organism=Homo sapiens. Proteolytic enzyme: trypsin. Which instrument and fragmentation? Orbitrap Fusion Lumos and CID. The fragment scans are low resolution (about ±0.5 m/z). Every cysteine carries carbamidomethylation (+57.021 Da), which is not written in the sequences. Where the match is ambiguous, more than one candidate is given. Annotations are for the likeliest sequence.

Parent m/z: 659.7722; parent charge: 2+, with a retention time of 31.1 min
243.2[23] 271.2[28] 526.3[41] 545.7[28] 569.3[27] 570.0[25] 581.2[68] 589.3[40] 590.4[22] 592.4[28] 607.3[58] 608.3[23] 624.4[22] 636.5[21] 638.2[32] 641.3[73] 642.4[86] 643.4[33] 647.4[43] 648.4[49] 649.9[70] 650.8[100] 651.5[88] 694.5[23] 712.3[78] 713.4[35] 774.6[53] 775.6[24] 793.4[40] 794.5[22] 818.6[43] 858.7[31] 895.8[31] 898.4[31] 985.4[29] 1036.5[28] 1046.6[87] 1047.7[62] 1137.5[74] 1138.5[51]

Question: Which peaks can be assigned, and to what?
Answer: y5 = 526.3, y7 +GE = 712.3, y9 +GE = 898.4, y10 +S = 985.4, b6 = 607.3, b8 +GE = 793.4, b11 +GDA = 1036.5, b12 +T = 1137.5, b6-H2O = 589.3, precursor-H2O++ = 650.8, b6 13C = 608.3, y7 13C = 713.4, b8 13C = 794.5, b12 13C = 1138.5

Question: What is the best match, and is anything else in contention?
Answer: {"FSVSGEGEGDATY": "99%"}